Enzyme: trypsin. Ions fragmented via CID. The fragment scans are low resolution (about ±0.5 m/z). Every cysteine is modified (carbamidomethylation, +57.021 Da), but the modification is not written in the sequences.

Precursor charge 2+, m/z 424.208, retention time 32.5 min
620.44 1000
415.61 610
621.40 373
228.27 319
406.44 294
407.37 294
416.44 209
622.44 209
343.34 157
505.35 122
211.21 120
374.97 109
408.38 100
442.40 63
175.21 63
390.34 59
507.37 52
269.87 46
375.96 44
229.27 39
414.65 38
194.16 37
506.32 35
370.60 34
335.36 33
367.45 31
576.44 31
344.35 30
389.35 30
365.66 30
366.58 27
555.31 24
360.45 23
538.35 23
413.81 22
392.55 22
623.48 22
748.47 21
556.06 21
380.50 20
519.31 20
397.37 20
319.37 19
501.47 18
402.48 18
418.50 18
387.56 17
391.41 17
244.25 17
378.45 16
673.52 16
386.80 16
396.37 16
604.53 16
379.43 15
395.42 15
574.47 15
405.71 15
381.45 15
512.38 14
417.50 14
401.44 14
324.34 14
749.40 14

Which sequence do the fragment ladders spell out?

Precursor m/z 424.208 at 2+ works out to 846.401 Da neutral mass.

The y ladder begins at 19.018 (water plus a proton) and is read from the C-terminus:
y1 175.21: +156.19 = R
y2 335.36: +160.15 = C(+57.02)
y3 406.44: +71.08 = A
y4 505.35: +98.91 = V
y5 620.44: +115.09 = D
y6 748.47: +128.03 = K/Q
From the final y ion to the full peptide (MH+): 98.94 = V

Here is the b series, read from the N-terminus and starting from a proton (1.007):
b2 228.27: +227.26 = a mass that would fit A + R, or K/Q + V, or L/I + N
b3 343.34: +115.07 = D
b4 442.40: +99.06 = V
From the last b ion to the whole peptide (MH+ - H2O): 387.00 = residues not identified by this step

The match is the peptide VQDVACR. Its calculated mass is 846.402 Da. Caveat: nothing in these steps tells K from Q.

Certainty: 99%
Interpreted peaks:
  175.21 y1
  211.21 b2-17
  228.27 b2
  335.36 y2
  343.34 b3
  374.97 y6^2+
  389.35 y3-17
  406.44 y3
  415.61 precursor-18^2+
  442.40 b4
  505.35 y4
  506.32 y4 isotope
  620.44 y5
  621.40 y5 isotope
  748.47 y6